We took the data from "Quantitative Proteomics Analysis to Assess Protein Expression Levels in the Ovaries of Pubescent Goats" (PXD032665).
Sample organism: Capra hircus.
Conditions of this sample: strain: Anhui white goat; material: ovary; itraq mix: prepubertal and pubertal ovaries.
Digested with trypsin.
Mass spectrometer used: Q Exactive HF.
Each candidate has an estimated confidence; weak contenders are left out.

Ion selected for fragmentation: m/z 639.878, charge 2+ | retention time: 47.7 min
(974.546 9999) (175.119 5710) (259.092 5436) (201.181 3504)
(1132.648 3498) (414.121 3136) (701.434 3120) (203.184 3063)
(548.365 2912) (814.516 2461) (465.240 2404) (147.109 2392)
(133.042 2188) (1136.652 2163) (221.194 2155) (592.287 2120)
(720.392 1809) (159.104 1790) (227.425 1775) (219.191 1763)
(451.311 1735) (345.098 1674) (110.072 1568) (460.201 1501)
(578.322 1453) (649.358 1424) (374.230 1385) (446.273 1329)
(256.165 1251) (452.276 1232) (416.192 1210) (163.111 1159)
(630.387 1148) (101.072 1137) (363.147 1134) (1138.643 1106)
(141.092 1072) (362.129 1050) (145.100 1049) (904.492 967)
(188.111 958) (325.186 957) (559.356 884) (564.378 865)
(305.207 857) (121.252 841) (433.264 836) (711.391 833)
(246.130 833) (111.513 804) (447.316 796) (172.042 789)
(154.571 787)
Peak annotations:
  175.119 y1+
  701.434 y7+
  814.516 y8+
  465.240 b1+
  133.042 Imm-C(cam)
  720.392 b4+
  578.322 b2+
  649.358 b3+
  446.273 y4+
  256.165 int LAA
  630.387 y6+
  559.356 y5+
Best match: [+304.2054]-C[+57.0215]LAALASLR - 99%
Mods: an iTRAQ 8-plex tag on the N-terminus and carbamidomethylation on C1
Elemental formula: C48[13C]7H99N16[15N]O15S
Theoretical neutral mass: 1277.7432 Da
Cleavages seen: 6 of 8
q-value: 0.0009